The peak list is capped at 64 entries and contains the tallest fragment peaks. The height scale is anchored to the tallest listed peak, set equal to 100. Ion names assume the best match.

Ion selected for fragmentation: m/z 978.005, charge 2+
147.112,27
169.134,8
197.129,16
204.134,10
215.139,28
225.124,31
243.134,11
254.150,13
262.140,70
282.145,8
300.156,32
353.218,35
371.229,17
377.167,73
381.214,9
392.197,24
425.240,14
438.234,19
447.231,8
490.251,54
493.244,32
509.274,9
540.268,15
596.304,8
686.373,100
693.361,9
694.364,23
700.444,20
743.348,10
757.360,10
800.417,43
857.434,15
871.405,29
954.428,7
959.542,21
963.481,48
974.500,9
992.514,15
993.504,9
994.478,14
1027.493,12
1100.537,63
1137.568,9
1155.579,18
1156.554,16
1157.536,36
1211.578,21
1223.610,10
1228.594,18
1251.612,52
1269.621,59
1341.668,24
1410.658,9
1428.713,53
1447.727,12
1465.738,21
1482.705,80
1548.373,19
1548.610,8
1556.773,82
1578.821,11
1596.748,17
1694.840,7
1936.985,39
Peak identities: 147.112: y(1)+, 262.140: y(2)+, 377.167: y(3)+, 490.251: y(4)+, 686.373: y(6)+, 800.417: y(7)+, 963.481: y(8)+, 1100.537: y(9)+, 1228.594: y(10)+, 1428.713: y(12)+, 1556.773: y(14)+, 243.134: b(2)+, 300.156: b(3)+, 992.514: b(10)+, 1155.579: b(11)+, 1269.621: b(12)+, 1465.738: b(14)+, 1578.821: b(15)+, 1211.578: y(10)-NH3+, 1694.840: y(16)-H2O+, 225.124: b(2)-H2O+, 282.145: b(3)-H2O+, 381.214: b(4)-H2O+, 438.234: b(5)-H2O+, 509.274: b(6)-H2O+, 596.304: b(7)-H2O+, 974.500: b(10)-H2O+, 1137.568: b(11)-H2O+, 1251.612: b(12)-H2O+, 1447.727: b(14)-H2O+, 215.139: a(2)+, 169.134: int(PV-CO), 197.129: int(PV), 425.240: int(PVID), 540.268: int(PVIDD)
Proposed peptide: ELGVGASLQHYNPVIDDK 0.90
Chemical formula: C86H135N23O29; Calculated mass: 1953.9796 Da; Matched intensity: 65%; Source protein: Nitroreductase family protein (FUT82_08400, A0A0B7H142); Precursor neutral mass: 1953.995 Da; Residues the ladder does not order: E1-L2, G5-A6, S7-L8, P13-V14

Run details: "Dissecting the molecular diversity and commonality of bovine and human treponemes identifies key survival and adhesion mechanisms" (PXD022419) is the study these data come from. Sample conditions: organism: Treponema phagedenis; material: cell pellet. Proteins were proteolysed with trypsin. The instrument used was Q Exactive.